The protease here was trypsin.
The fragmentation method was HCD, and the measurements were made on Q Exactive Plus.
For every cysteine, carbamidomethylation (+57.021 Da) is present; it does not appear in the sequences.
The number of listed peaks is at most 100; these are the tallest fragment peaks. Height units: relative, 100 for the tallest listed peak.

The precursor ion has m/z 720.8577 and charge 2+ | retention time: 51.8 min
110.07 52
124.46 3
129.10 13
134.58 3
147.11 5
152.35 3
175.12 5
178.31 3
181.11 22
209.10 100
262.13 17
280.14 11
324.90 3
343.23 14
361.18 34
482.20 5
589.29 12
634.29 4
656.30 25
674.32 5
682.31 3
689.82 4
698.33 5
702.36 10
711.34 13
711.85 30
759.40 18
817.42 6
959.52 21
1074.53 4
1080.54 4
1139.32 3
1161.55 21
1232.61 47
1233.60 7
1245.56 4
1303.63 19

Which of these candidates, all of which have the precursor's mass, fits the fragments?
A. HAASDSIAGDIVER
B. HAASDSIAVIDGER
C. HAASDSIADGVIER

B, namely HAASDSIAVIDGER. Matching the b and y ions to the spectrum gives 11 for A, 14 for B and 11 for C.

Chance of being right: 99%
Fragment annotation: y1 = 175.12; y3 = 361.18; y5 = 589.29; y7 = 759.40; y9 = 959.52; y10 = 1074.53; y11 = 1161.55; y12 = 1232.61; y13 = 1303.63; b2 = 209.10; b3 = 280.14; b5 = 482.20; b7 = 682.31; b11 = 1080.54; b3-H2O = 262.13; a2 = 181.11; p-H2O^2 = 711.85; Imm-H = 110.07